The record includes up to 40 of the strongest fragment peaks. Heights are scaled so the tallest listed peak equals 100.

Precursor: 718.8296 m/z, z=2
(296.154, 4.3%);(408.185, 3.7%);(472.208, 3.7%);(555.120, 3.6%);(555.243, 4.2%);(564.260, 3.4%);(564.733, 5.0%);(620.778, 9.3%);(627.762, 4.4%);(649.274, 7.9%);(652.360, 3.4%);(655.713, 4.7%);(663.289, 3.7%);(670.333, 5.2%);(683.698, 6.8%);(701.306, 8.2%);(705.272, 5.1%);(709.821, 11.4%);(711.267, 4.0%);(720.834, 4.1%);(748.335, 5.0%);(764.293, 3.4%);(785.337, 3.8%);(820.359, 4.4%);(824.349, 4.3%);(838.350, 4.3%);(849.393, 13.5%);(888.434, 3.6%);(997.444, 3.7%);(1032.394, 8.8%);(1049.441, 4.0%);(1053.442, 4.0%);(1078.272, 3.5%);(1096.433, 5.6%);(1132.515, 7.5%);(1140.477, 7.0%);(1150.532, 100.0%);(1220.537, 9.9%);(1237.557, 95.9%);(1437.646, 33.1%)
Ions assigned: 1150.532 (y10); 1237.557 (y11); 849.393 (y7); 709.821 (prec-H2O(2+)); 1220.537 (y11-NH3); 649.274 (y5); 1132.515 (y10-H2O); 748.335 (y6)
Plausible peptides: {"AQSPGFTVSEEER": "very likely, 90%"}
Mods: none | Chemical formula: C60H93N17O24 | Error: -9.2 ppm | Intensity explained: 58% | Species: Periconia digitata | Neutral mass: 1435.645 Da

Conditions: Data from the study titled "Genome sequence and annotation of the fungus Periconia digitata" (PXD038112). Sample organism: Periconia digitata. The sample: strain: Y3 (CNCM I-4278); material: mycelium. The digestion used trypsin. The instrument in this experiment was timsTOF Pro.